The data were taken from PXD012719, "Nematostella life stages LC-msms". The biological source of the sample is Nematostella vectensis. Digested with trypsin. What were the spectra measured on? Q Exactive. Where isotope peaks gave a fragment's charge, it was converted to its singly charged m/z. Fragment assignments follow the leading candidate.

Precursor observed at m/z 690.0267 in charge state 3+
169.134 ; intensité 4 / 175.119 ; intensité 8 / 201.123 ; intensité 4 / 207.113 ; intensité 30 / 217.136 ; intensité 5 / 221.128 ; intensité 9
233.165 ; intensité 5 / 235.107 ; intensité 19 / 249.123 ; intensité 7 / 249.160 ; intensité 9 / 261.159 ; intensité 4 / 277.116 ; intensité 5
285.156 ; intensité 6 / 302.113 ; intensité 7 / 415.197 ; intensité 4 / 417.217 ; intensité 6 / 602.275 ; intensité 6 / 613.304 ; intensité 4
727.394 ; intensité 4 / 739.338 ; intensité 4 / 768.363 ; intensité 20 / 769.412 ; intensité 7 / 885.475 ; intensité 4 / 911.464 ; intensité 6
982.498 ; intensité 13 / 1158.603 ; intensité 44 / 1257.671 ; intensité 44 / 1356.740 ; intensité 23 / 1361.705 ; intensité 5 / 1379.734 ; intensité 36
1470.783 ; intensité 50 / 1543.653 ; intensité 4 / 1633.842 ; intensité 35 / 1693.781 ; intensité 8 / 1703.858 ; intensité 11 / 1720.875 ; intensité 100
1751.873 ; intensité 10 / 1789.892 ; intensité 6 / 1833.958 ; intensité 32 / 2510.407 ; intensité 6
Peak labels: y1 +R at 175.119, y10 at 1158.603, y11 +V at 1257.671, y12 +V at 1356.740, y13 +N at 1470.783, y14 +Y at 1633.842, y15 +S at 1720.875, y16 +I at 1833.958, b2 +SF at 235.107, y4-NH3++ at 221.128, y15-NH3 at 1703.858, y17-NH3++ at 982.498, b16-NH3 at 1789.892, a2 at 207.113, int IS at 201.123, int FI-CO at 233.165, int FI at 261.159
Leading candidate: SFISYNVVPTNTMRPVSR
Conf.: 90%
Other possibilities: none found
Calculated monoisotopic mass: 2067.0571 Da | Precursor error: +0.5 ppm | Share of listed intensity explained: 71% | Cleavages seen: 8 of 17 | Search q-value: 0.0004 | Neutral mass: 2067.058 Da